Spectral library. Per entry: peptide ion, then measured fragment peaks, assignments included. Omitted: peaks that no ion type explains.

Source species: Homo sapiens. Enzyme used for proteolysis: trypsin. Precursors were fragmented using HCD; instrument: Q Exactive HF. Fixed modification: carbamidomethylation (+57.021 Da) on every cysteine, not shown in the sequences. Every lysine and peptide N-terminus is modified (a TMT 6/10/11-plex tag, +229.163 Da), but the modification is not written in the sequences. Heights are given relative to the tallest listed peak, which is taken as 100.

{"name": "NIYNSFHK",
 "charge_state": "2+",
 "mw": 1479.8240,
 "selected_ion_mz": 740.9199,
 "masses": [110.072, 120.081, 136.076, 230.170, 285.135, 316.218, 344.213, 372.166, 376.276, 429.303, 457.297, 513.335, 592.365, 603.331, 620.360, 660.403, 706.408, 734.404, 747.435, 793.442, 803.425, 821.436, 844.451, 861.478, 940.510, 950.492, 968.503, 1024.541, 1077.570, 1105.561, 1137.624],
 "heights": [50, 5, 12, 100, 2, 13, 65, 2, 39, 23, 25, 28, 4, 5, 13, 8, 5, 19, 11, 8, 4, 19, 3, 10, 9, 4, 12, 11, 4, 5, 5],
 "assignment": ["immonium H", "immonium F", "immonium Y", "intact tag", "int(FH)", "a1+", "b1+", "int(SFH)", "y1+", "a2+", "b2+", "y2+", "a3+", "b3-NH3+", "b3+", "y3+", "a4+", "b4+", "y4+", "a5+", "b5-H2O+", "b5+", "y5-NH3+", "y5+", "a6+", "b6-H2O+", "b6+", "y6+", "a7+", "b7+", "y7+"]}
Probability correct: 99%

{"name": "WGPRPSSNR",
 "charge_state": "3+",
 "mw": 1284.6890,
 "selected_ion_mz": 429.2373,
 "masses": [112.087, 157.108, 158.092, 159.092, 175.119, 230.170, 272.136, 280.643, 289.162, 311.182, 359.167, 363.716, 376.194, 386.167, 388.255, 398.706, 416.249, 427.217, 435.730, 446.199, 455.759, 463.226, 473.271, 499.274, 542.269, 543.252, 547.290, 560.279, 699.354, 709.398, 796.406, 853.428],
 "heights": [23, 4, 18, 29, 60, 100, 7, 5, 4, 5, 4, 10, 10, 6, 9, 4, 31, 5, 7, 5, 5, 25, 71, 5, 10, 16, 5, 76, 4, 13, 7, 25],
 "assignment": ["immonium R-NH3", "y1-H2O+", "y1-NH3+", "immonium W", "y1+", "intact tag", "y2-NH3+", "y5++", "y2+", "int(GPR)", "y3-NH3+", "b4++", "y3+", "int(PSSN)", "a1+", "y7-NH3++", "b1+", "y8-NH3++", "y8++", "y4-NH3+", "b6++", "y4+", "b2+", "b7++", "y5-H2O+", "y5-NH3+", "b8-H2O++", "y5+", "y6-NH3+", "b4-NH3+", "y7-NH3+", "y8-NH3+"]}
Probability correct: 99%